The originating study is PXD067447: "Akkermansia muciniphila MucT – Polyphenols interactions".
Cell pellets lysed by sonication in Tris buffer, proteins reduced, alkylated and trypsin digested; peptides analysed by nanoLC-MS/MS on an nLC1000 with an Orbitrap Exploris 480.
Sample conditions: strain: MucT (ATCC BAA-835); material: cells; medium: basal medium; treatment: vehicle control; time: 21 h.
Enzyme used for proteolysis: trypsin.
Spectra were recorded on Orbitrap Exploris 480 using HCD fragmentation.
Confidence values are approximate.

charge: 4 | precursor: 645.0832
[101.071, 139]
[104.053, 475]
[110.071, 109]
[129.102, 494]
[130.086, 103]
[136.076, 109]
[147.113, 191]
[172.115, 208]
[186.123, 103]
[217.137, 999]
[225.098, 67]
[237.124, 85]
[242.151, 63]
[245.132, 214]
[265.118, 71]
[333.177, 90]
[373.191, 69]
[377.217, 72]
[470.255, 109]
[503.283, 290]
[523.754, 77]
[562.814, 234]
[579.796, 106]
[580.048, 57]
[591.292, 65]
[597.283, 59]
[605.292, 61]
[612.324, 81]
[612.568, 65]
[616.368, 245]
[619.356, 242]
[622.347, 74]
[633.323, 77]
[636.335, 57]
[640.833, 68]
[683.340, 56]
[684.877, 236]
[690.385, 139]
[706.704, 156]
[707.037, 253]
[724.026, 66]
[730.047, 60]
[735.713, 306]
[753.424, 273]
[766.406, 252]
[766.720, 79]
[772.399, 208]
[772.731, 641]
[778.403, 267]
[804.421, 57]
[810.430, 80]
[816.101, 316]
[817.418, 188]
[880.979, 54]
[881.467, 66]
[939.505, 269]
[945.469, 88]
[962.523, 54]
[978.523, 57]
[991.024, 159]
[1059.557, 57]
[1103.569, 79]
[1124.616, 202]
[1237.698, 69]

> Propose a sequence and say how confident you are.
MLQSHGYKTYMIGKWHLGLGEK (confidence 0.99)

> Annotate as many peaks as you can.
{"101.071": "imm. Q", "104.053": "imm. M", "110.071": "imm. H", "129.102": "y1-H2O", "130.086": "y1-NH3", "136.076": "imm. Y", "147.113": "y1", "186.123": "GK internal", "217.137": "a2", "225.098": "SH internal", "237.124": "TY-CO internal", "242.151": "LQ internal", "245.132": "b2", "265.118": "TY internal", "333.177": "y3", "373.191": "b3", "377.217": "y7(2+)", "470.255": "y8(2+)", "503.283": "y5", "523.754": "b9(2+)", "562.814": "y10(2+)", "597.283": "b5", "605.292": "b10(2+)", "612.324": "y21(4+)", "616.368": "y6", "619.356": "y11(2+)", "640.833": "precursor-NH3(4+)", "684.877": "y12(2+)", "706.704": "y18(3+)", "707.037": "y18(3+) 13C", "735.713": "y19(3+)", "753.424": "y7", "766.406": "y13(2+)", "778.403": "y20(3+)", "816.101": "y21(3+)", "880.979": "y15(2+)", "939.505": "y8", "945.469": "b8", "991.024": "y17(2+)", "1059.557": "y18(2+)", "1124.616": "y10", "1237.698": "y11"}